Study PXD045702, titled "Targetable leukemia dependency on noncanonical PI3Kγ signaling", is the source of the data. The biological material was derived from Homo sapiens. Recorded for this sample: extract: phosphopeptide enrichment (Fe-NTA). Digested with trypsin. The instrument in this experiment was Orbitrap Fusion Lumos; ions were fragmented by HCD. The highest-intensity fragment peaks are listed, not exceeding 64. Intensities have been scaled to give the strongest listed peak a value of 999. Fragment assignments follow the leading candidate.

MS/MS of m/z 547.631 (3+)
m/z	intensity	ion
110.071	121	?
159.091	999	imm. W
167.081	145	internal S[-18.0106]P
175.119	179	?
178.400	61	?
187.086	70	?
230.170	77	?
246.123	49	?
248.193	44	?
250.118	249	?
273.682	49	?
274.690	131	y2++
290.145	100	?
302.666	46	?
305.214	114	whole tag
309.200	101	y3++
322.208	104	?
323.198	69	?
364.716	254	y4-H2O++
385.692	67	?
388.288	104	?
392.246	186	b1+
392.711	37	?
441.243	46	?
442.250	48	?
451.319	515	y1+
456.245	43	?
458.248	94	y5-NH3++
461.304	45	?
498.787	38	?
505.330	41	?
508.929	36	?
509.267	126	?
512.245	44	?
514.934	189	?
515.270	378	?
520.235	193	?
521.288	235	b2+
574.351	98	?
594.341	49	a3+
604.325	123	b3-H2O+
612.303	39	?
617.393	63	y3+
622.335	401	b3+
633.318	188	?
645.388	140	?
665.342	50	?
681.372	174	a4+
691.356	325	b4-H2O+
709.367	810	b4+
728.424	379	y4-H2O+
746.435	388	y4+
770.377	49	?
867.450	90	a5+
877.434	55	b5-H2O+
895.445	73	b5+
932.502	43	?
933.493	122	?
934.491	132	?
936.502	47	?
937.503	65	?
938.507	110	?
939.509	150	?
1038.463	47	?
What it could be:
1. [+304.2071]-SETSWES[-18.0106]PK[+304.2071] [90%]
Monoisotopic mass: 1639.8703 Da | Bonds covered: 8 of 8 | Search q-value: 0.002 | From protein: Protein LYRIC (MTDH, Q86UE4) | Precursor neutral mass: 1639.871 Da